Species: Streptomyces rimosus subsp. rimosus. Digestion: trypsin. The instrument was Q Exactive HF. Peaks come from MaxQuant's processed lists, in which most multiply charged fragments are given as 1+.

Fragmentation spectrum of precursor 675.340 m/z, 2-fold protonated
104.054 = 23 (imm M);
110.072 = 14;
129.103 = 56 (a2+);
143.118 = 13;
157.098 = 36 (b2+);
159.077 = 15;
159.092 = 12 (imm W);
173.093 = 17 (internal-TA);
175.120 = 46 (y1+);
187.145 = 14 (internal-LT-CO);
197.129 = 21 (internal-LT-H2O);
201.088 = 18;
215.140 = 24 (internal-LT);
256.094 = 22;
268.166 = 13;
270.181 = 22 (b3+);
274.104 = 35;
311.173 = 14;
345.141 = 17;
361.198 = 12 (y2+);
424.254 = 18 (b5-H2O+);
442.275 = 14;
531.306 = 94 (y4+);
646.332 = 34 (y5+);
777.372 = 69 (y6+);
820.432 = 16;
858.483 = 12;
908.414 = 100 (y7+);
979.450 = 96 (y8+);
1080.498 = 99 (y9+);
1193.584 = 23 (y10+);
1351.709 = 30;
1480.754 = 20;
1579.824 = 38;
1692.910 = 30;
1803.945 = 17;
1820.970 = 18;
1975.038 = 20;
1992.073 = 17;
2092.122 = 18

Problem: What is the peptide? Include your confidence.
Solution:
1. GVLTAMMDGLWR (confidence 99%)

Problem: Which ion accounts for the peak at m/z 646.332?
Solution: It is y5+ at m/z 646.332: the last 5 residues (DGLWR), charge 1+.

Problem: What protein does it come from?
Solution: Enhanced intracellular survival protein (eis1, A0ABY3YVV7), residues 90 to 101.

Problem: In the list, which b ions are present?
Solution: b2 and b3.